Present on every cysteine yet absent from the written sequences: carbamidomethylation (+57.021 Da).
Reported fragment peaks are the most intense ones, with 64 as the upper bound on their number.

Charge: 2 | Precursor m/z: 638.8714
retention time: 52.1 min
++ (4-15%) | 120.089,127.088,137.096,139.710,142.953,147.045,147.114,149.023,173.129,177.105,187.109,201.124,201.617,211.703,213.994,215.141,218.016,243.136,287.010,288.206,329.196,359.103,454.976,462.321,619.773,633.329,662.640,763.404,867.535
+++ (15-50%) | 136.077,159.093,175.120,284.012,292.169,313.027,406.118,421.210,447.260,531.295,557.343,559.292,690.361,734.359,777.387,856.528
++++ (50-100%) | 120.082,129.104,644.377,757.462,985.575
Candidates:
1. YKEVLLENLR (confident)
Modified residues: none; Precursor error: +7.5 ppm; Matched intensity: 44%; Cleavages seen: 8 of 9; Protein: Zinc finger protein 483 (ZNF483, Q8TF39); Protein's organism: Homo sapiens; Observed mass: 1275.728 Da
Annotation: immonium Y = 136.08 | y1 = 175.12 | internal-LE-CO = 215.14 | internal-LE = 243.14 | y2 = 288.21 | b2 = 292.17 | b3 = 421.21 | y4 = 531.30 | y9²⁺ = 557.34 | y5 = 644.38 | y6 = 757.46 | y7 = 856.53 | y8 = 985.58

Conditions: Species sampled: Homo sapiens. Acquired with HCD fragmentation.